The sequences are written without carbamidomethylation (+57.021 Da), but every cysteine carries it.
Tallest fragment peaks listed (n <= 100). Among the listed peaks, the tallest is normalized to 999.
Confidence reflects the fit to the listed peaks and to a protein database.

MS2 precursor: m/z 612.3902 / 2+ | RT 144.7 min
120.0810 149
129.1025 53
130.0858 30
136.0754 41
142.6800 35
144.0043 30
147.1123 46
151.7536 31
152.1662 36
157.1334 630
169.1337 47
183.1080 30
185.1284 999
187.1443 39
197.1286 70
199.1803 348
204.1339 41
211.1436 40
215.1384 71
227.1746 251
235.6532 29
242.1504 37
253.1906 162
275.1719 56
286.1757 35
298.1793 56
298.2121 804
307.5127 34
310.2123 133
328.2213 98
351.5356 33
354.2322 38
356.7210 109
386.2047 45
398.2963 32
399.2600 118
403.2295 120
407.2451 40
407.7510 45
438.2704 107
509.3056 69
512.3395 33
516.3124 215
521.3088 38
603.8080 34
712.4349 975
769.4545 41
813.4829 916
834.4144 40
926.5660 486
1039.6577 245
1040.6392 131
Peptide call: ALLITPVLQAGK
Confidence: firm
Explained intensity: 85%; Precursor neutral mass: 1222.766 Da; Order taken from the database: A1-L2, P6-V7
Ion assignments: 147.1123: y1 | 204.1339: y2 | 275.1719: y3 | 403.2295: y4 | 516.3124: y5 | 712.4349: y7 | 356.7210: y7^2+ | 813.4829: y8 | 407.2451: y8^2+ | 926.5660: y9 | 1039.6577: y10 | 185.1284: b2 | 298.2121: b3 | 512.3395: b5 | 129.1025: y1-H2O | 130.0858: y1-NH3 | 386.2047: y4-NH3 | 157.1334: a2 | 169.1337: internal PV-CO | 187.1443: internal IT-CO | 197.1286: internal PV | 199.1803: internal LL-CO | 215.1384: internal IT | 227.1746: internal LL | 242.1504: internal LQ | 310.2123: internal PVL | 328.2213: internal LIT | 438.2704: internal PVLQ | 509.3056: internal PVLQA

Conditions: This one is from Homo sapiens. Experimental condition: method: Q Exactive, LC-MS/MS. Peptide fragmentation: HCD.